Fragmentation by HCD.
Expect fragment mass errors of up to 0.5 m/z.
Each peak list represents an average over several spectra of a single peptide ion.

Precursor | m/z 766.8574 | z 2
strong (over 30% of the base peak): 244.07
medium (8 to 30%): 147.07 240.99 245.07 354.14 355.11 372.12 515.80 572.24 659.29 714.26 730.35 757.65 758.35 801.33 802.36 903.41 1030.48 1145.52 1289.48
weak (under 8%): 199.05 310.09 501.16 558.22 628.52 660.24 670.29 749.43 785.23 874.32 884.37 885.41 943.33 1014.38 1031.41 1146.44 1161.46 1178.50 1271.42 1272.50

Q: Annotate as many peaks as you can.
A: y1 +K = 147.07; y2 +P = 244.07; y3 +Q = 372.12; y4 +E = 501.16; y5 +A = 572.24; y6 +S = 659.29; y7 +A = 730.35; y8 +A = 801.33; y10 +KT = 1030.48; y10++ = 515.80; y11 +D = 1145.52; b8 = 874.32; b11 +SAE = 1161.46; b12 +Q = 1289.48; y3-H2O = 354.14; y3-NH3 = 355.11; y9-H2O = 884.37; b2-H2O = 240.99; b6-H2O = 714.26; b7-H2O = 785.23; b9-H2O = 943.33; b10-H2O = 1014.38; b12-H2O = 1271.42; precursor-H2O++ = 757.65; y6 isotope = 660.24; y8 isotope = 802.36; y10 isotope = 1031.41; y11 isotope = 1146.44

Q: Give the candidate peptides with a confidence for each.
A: (ac)-SEEDKTAASAEQPK
Reliability: very strong
Other candidates: none found

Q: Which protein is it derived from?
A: Soluble inorganic pyrophosphatase (IPP, O48556), residues 2 to 15.

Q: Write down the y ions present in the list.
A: y1, y2, y3, y4, y5, y6, y7, y8, y10 and y11.